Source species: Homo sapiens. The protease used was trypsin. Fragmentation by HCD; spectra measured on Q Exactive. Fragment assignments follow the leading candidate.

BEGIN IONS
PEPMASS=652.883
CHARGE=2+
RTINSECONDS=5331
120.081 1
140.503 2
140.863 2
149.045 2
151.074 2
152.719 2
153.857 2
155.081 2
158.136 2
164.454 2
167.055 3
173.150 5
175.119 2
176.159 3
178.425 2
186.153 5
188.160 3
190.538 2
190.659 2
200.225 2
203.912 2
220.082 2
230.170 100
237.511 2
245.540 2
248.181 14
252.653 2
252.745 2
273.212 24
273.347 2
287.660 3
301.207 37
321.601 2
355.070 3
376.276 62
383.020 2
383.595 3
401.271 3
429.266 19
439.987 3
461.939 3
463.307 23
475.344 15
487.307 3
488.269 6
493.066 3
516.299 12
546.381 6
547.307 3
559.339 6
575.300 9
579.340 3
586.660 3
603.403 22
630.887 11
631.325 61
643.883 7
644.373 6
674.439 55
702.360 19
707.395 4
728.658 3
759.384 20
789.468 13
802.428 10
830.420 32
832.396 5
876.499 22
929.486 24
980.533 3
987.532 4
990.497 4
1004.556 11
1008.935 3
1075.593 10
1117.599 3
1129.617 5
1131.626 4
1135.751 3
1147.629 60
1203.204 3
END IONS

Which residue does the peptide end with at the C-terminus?
Lysine (K).

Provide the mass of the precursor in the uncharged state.
Taking the proton mass 1.00728 off the m/z and then multiplying by 2 gives 1303.751 Da.

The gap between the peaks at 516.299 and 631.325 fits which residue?
gap=115.026; residue=aspartate (D); residue mass=115.027

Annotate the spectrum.
intact tag = 230.170 | a1+ = 273.212 | b1+ = 301.207 | y1+ = 376.276 | a2+ = 401.271 | b2+ = 429.266 | y2+ = 475.344 | b3+ = 516.299 | y3+ = 546.381 | y4+ = 603.403 | b4+ = 631.325 | p-H2O++ = 643.883 | p-NH3++ = 644.373 | y5+ = 674.439 | b5+ = 702.360 | b6+ = 759.384 | y6+ = 789.468 | a7+ = 802.428 | b7+ = 830.420 | y7+ = 876.499 | b8+ = 929.486 | y8-NH3+ = 987.532 | y8+ = 1004.556

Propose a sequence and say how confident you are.
1) (+229.16)-AQSDAGAVK(+229.16) 99%

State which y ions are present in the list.
y1, y2, y3, y4, y5, y6, y7 and y8.

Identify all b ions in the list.
b1, b2, b3, b4, b5, b6, b7 and b8.

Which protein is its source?
Cartilage intermediate layer protein 1 (CILP, O75339), residues 378 to 386.

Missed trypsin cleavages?
Missed sites: 0.